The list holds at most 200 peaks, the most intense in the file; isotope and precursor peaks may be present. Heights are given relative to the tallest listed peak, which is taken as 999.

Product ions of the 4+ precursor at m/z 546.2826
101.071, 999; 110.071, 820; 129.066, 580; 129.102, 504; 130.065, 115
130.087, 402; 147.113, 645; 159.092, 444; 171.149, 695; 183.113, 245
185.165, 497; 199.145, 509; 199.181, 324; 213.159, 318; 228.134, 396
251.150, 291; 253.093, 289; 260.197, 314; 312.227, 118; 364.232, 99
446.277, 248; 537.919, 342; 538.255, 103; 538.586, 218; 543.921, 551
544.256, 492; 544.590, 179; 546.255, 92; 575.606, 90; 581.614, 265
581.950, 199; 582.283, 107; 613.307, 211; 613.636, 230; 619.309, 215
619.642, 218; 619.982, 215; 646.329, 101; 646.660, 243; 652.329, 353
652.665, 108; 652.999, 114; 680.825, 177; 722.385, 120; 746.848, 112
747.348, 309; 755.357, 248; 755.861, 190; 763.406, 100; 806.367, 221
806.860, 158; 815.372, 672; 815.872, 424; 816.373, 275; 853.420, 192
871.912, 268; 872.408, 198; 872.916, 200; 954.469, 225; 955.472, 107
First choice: GAVVLLHDQGTHTMFEWLK
Match probability: 0.99
Modifications: none; Formula: C100H152N26O27S; Precursor error: -1.3 ppm; Explained intensity: 81%; Backbone bonds with an ion: 12 of 18; Organism: Toxoplasma gondii; Observed mass: 2181.101 Da; Order not shown by the fragments: G1-A2, D8-H12, F15-E16
Peak assignments: 101.071 is a2; 110.071 is Imm-H; 171.149 is int VV-CO; 815.372 is y13^2+; 147.113 is y1; 129.066 is b2; 543.921 is y13^3+; 199.145 is int VV; 129.102 is y1-H2O; 185.165 is int VL-CO; 544.256 is y13^3+ isotope; 159.092 is Imm-W; 815.872 is y13^2+ isotope; 130.087 is y1-NH3; 228.134 is b3; 652.329 is y16^3+; 213.159 is int VL; 260.197 is y2; 251.150 is int LH; 253.093 is int HD; 816.373 is y13^2+ 2nd isotope; 871.912 is y14^2+; 581.614 is y14^3+; 446.277 is y3; 954.469 is y7; 806.367 is y13-H2O^2+; 619.642 is y15^3+ isotope; 619.982 is y15^3+ 2nd isotope; 619.309 is y15^3+; 872.916 is y14^2+ 2nd isotope; 581.950 is y14^3+ isotope; 872.408 is y14^2+ isotope; 853.420 is y6; 544.590 is y13^3+ 2nd isotope; 680.825 is y11-NH3^2+; 722.385 is y5; 312.227 is int VVL; 652.999 is y16^3+ 2nd isotope; 746.848 is y12^2+; 652.665 is y16^3+ isotope; 582.283 is y14^3+ 2nd isotope; 955.472 is y7 isotope; 364.232 is int LLH

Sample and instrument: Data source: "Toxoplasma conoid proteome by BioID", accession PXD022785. Species of origin: Toxoplasma gondii RH. Sample details: strain: RH Δku80 TATi; material: tachyzoites; treatment: biotin; dose: 150 µM; time: 24 h; medium: ED1 medium in human foreskin fibroblasts; extract: streptavidin pulldown. Proteins were cut into peptides with trypsin. Acquisition was done on Q Exactive.